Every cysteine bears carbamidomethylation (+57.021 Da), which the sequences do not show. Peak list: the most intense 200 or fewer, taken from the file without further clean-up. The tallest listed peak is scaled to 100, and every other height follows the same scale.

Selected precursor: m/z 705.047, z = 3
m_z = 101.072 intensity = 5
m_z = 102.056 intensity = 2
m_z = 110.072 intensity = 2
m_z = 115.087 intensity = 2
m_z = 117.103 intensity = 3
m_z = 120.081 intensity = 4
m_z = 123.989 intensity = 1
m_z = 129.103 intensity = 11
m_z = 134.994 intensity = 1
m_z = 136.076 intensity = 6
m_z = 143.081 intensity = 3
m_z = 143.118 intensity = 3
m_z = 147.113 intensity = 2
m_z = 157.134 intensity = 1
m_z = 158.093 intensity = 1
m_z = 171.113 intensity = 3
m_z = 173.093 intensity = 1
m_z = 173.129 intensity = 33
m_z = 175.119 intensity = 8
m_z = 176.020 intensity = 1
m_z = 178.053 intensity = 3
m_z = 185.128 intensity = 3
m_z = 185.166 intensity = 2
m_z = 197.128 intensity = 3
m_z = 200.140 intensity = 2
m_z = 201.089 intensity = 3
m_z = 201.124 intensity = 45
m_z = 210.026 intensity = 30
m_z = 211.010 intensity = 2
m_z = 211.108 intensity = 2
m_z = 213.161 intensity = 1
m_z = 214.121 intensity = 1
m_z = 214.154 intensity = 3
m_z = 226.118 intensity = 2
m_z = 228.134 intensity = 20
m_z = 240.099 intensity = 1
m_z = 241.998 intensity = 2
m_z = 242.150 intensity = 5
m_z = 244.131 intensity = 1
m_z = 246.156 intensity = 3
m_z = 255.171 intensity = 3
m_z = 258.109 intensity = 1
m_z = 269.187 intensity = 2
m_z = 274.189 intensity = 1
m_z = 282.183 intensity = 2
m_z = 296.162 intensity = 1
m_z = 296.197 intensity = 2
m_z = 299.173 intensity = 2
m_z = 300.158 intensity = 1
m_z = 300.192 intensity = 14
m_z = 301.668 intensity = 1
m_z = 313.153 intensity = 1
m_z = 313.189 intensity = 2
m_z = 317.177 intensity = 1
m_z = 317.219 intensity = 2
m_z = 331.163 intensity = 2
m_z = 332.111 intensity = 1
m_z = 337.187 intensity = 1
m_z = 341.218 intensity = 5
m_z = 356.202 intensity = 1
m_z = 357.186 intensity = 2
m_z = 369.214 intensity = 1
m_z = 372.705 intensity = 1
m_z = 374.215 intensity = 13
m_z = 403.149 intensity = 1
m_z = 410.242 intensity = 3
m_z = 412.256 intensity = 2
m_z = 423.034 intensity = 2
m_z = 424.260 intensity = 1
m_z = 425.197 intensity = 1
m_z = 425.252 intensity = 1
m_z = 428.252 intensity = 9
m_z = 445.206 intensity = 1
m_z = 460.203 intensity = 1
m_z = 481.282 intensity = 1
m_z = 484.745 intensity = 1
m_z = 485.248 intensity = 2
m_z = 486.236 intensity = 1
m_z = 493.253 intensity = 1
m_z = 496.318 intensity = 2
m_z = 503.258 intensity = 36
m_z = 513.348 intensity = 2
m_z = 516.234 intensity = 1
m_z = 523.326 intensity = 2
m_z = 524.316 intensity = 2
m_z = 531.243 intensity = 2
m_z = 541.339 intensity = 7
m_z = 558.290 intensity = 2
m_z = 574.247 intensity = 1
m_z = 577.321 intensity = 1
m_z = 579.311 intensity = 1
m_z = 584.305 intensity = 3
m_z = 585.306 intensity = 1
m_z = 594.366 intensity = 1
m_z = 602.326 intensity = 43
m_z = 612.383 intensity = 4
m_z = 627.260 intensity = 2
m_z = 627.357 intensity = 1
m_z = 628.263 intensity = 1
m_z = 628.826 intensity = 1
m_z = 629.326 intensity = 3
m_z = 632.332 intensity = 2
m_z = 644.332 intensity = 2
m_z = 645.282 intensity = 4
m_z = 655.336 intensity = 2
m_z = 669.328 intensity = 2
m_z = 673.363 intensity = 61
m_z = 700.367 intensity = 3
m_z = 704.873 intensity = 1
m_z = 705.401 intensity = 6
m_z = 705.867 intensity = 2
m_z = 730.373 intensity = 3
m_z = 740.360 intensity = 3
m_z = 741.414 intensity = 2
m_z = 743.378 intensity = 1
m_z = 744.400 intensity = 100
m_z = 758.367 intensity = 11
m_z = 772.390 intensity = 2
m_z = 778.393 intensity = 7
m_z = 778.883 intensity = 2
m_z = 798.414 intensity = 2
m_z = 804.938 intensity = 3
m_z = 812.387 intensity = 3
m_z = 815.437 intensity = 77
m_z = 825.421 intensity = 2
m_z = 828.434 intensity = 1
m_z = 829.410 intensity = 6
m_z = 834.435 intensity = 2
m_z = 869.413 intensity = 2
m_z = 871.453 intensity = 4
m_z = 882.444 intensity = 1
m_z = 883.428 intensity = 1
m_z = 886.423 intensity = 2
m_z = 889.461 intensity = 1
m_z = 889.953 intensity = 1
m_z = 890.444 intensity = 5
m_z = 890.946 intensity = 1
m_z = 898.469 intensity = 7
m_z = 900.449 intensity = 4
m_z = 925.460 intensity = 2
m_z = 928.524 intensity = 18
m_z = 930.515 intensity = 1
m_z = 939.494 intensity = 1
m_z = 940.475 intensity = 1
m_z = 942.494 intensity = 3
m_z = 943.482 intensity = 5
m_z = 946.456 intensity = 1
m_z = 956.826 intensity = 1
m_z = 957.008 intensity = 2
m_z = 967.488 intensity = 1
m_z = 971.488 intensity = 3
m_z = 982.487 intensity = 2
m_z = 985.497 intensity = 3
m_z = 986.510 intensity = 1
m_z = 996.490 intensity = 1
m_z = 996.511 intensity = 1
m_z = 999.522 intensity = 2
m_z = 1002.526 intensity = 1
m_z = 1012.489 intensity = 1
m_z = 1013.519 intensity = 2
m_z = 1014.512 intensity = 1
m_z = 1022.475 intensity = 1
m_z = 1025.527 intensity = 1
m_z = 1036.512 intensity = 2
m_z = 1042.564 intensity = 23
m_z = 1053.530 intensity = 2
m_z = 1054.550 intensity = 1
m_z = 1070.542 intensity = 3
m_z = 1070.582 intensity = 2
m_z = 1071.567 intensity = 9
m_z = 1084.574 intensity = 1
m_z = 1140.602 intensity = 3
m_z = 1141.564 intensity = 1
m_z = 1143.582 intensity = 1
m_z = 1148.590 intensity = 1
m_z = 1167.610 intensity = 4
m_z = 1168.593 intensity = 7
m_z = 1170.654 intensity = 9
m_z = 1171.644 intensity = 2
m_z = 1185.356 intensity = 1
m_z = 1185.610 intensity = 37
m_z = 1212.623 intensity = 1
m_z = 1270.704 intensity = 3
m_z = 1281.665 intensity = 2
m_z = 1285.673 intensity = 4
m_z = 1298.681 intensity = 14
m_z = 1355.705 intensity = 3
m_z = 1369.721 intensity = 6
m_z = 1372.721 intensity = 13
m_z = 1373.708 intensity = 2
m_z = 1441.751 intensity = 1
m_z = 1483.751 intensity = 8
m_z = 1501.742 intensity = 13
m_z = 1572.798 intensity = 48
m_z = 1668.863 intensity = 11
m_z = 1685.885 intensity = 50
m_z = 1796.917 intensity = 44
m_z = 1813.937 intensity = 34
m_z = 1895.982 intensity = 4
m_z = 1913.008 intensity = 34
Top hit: SLVQLAESDKNLAAAVEQAR
Posterior probability: 0.99
Molecular formula: C89H153N27O32 | Monoisotopic mass: 2112.1175 Da | Intensity explained: 76% | Cleavages seen: 16 of 19 | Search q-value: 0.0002 | Measured neutral mass: 2112.119 Da | Residues whose order the peaks leave open: S1-L2, A6-E7, S8-D9
Assignments: y1 at 175.119, y2 at 246.156, y3 at 374.215, y4 at 503.258, y5 at 602.326, y5++ at 301.668, y6 at 673.363, y6++ at 337.187, y7 at 744.400, y7++ at 372.705, y8 at 815.437, y9 at 928.524, y10 at 1042.564, y11 at 1170.654, y13 at 1372.721, y15 at 1572.798, y16 at 1685.885, y17 at 1813.937, y18 at 1913.008, y18++ at 957.008, b2 at 201.124, b3 at 300.192, b4 at 428.252, b5 at 541.339, b7 at 741.414, b9 at 943.482, b10 at 1071.567, b11 at 1185.610, b13 at 1369.721, y1-NH3 at 158.093, y3-H2O at 356.202, y3-NH3 at 357.186, y4-H2O at 485.248, y4-NH3 at 486.236, y8-NH3 at 798.414, y11-NH3++ at 577.321, y14-H2O at 1483.751, y15-NH3++ at 778.393, y16-NH3 at 1668.863, y16-H2O++ at 834.435, y17-NH3 at 1796.917, y17-H2O++ at 898.469, y18-NH3 at 1895.982, b3-H2O at 282.183, b4-H2O at 410.242, b5-H2O at 523.326, b6-H2O at 594.366, b9-H2O at 925.460, b10-NH3 at 1054.550, b11-H2O at 1167.610, b11-NH3 at 1168.593, b12-NH3 at 1281.665, a2 at 173.129, AA-CO internal at 115.087, AA internal at 143.081, AV-CO internal at 143.118, LA-CO internal at 157.134, AV internal at 171.113, AE-CO internal at 173.093, LA internal at 185.128, LV-CO internal at 185.166, VQ-CO internal at 200.140, AE internal at 201.089, LV internal at 213.161, AAA internal at 214.121, QL-CO internal at 214.154, VQ internal at 228.134, EQ-H2O internal at 240.099, QL internal at 242.150, DK internal at 244.131, EQ internal at 258.109, NLA internal at 299.173, AVE internal at 300.158, SDK-H2O internal at 313.153, QLA internal at 313.189, SDK internal at 331.163, ESD internal at 332.111, LVQ internal at 341.218, AESD internal at 403.149, VQLA internal at 412.256, SDKN internal at 445.206, ESDK internal at 460.203, Imm-Q at 101.072, Imm-E at 102.056

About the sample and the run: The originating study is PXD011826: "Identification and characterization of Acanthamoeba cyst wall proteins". In terms of species, the sample is from Acanthamoeba castellanii str. Neff. Experimental condition: strain: Neff; material: purified mature cyst walls. Digestion: trypsin.